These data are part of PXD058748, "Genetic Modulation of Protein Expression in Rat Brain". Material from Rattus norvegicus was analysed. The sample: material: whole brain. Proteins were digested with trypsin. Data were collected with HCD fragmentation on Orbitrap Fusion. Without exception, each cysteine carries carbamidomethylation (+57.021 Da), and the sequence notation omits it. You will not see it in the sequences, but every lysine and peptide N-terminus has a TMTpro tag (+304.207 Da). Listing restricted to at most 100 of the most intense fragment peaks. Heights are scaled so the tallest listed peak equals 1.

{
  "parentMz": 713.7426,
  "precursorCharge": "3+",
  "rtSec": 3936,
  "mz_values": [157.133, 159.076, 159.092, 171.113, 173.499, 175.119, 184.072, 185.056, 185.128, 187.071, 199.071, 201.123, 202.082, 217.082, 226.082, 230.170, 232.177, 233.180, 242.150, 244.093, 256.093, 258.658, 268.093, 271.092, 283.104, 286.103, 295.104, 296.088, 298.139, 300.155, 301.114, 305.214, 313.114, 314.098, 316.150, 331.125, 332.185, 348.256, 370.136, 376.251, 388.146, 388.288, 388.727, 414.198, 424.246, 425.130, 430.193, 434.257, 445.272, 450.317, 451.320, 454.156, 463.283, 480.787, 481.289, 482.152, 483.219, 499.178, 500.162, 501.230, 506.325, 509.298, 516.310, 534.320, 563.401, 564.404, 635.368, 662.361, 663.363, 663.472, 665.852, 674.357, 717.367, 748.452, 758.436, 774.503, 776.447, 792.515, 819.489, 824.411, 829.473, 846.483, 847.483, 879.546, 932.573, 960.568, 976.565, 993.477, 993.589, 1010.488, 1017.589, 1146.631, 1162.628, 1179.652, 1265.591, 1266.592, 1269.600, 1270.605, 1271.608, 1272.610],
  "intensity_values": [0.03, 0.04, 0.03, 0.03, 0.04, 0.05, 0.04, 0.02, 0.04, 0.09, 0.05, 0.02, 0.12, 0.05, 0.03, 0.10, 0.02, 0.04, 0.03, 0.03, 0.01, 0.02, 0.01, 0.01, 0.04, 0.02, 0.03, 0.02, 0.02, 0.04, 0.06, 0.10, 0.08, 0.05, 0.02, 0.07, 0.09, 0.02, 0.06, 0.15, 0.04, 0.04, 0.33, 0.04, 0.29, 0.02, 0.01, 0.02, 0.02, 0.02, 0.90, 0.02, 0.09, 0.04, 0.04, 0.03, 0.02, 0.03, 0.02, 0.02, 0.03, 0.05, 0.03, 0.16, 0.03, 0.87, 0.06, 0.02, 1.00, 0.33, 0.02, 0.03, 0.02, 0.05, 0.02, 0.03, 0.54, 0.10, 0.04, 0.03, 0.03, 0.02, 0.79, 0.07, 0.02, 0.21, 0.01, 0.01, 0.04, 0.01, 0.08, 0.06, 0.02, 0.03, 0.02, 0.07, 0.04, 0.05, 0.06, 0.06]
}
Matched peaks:
157.133	int LA-CO
159.076	int SA
171.113	int LG
184.072	int NS-H2O
185.128	int LA
187.071	int GE
199.071	int SE-H2O
202.082	int NS
217.082	int SE
226.082	int EN-H2O
242.150	int ALG
244.093	int EN
283.104	int GEN-H2O
298.139	int SEV-H2O
300.155	int LGE
301.114	int GEN
305.214	intact tag
313.114	int ENS-H2O
316.150	int SEV
331.125	int ENS
348.256	a1+
376.251	b1+
388.146	int GENS
414.198	int LGEN
430.193	int NSEV
445.272	b2-H2O+
451.320	y1+
463.283	b2+
506.325	a3+
516.310	b3-H2O+
534.320	b3+
564.404	y2+
635.368	a4+
663.363	b4+
663.472	y3+
748.452	a5+
758.436	b5-H2O+
774.503	y4-H2O+
776.447	b5+
792.515	y4+
819.489	a6+
829.473	b6-H2O+
847.483	b6+
879.546	y5+
932.573	a7+
960.568	b7+
976.565	y6-NH3+
993.589	y6+
1017.589	b8+
1146.631	b9+
1162.628	y8-NH3+
1179.652	y8+
Leading candidate: ASAELALGENSEVLK 99%
Chemical formula: C81[13C]14H161N19[15N]4O31
Monoisotopic mass: 2138.2080 Da
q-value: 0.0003
Measured neutral mass: 2138.206 Da
Stretches of unproven order: none